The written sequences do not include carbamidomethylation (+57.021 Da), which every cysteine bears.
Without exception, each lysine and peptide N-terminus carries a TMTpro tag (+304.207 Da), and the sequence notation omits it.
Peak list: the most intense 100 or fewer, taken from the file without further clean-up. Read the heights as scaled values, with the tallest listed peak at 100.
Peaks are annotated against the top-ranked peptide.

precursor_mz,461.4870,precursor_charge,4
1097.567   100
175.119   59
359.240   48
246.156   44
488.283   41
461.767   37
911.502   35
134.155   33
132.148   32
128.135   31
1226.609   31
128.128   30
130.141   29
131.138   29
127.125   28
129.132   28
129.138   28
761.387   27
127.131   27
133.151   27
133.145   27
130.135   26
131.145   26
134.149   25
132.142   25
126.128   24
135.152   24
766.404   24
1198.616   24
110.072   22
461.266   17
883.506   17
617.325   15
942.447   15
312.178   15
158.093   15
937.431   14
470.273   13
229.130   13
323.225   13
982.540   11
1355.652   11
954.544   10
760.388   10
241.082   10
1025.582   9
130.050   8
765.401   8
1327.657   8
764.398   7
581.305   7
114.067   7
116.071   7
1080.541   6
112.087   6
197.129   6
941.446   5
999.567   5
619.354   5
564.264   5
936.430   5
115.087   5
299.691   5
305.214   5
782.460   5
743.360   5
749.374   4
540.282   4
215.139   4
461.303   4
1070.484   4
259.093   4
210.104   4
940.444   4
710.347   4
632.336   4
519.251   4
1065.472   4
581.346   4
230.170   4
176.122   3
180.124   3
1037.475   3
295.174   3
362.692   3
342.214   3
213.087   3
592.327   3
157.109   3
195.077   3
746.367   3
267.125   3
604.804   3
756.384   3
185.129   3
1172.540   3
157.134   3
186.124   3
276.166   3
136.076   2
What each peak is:
  175.12 y1 +R
  246.16 y2 +A
  359.24 y3 +L
  180.12 y3 2+
  488.28 y4 +E
  617.33 y5 +E
  746.37 y6 +E
  299.69 b2 2+ +HR
  782.46 b4 +PS
  911.50 b5 +E
  982.54 b6 +A
  1097.57 b7 +D
  1226.61 b8 +E
  1355.65 b9 +E
  157.11 y1-H2O
  158.09 y1-NH3
  229.13 y2-NH3
  342.21 y3-NH3
  470.27 y4-H2O
  581.35 b2-NH3
  1080.54 b7-NH3
  540.28 b7-H2O 2+
  604.80 b8-H2O 2+
  883.51 a5
  954.54 a6
  1198.62 a8
  1327.66 a9
  157.13 int LA-CO
  185.13 int LA
  241.08 int EE-H2O
  259.09 int EE
  110.07 immonium H
  112.09 immonium R-NH3
  305.21 tag ion
  126.13 reporter
  127.13 reporter
  127.13 reporter
  128.13 reporter
  128.14 reporter
  129.13 reporter
  129.14 reporter
  130.14 reporter
  130.14 reporter
  131.14 reporter
  131.15 reporter
  132.14 reporter
  132.15 reporter
  133.15 reporter
  133.15 reporter
  134.15 reporter
  134.16 reporter
  135.15 reporter
  176.12 y1 isotope
Candidates: {"HRPSEADEEELAR": "99%"}
PTMs: only the fixed ones
Elemental formula: C70[13C]7H124N22[15N]2O28
Theoretical neutral mass: 1841.9192 Da
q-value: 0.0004
Organism: Homo sapiens
Precursor neutral mass: 1841.919 Da
Residues whose order the peaks leave open: H1-R2, P3-S4

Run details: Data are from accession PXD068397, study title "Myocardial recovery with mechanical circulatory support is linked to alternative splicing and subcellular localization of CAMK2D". The biological source of the sample is Homo sapiens. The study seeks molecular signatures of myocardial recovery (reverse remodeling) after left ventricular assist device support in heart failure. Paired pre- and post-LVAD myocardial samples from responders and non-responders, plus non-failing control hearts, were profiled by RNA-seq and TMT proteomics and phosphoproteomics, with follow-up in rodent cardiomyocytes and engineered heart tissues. Digestion protease: trypsin. What were the spectra measured on? Q Exactive HF-X. Fragment m/z values are singly charged equivalents where a charge could be assigned, and as recorded otherwise.